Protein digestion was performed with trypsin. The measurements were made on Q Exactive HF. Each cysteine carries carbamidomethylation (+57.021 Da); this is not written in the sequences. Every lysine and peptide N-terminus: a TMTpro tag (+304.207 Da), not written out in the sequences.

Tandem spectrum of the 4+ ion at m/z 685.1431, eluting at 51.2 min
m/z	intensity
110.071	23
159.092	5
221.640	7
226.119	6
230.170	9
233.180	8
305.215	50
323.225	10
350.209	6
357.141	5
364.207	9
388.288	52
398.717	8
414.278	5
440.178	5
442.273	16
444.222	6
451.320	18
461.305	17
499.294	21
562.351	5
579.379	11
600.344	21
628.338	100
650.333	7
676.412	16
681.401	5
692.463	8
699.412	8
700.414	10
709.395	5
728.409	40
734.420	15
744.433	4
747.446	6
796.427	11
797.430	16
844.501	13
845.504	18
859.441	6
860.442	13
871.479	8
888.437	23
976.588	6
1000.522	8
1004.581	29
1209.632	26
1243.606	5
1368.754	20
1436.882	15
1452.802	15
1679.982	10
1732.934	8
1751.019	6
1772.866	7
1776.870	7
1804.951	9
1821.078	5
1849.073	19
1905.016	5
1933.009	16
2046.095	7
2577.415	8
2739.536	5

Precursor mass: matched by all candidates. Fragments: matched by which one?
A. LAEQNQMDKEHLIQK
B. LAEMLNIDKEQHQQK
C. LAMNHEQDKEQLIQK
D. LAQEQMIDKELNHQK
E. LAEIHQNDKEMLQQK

C
Count the b and y ions that match: 5 for A, 3 for B, 10 for C, 2 for D and 3 for E.

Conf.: 99%
Annotated peaks:
intact tag	305.215
imm. H	110.071
y10-H2O	1849.073
y1	451.320
b11	1933.009
b4	734.420
y2	579.379
b10	1804.951
y3	692.463
b6	1000.522
b5	871.479
b12	2046.095
y2-NH3	562.351
b8	1243.606
a11	1905.016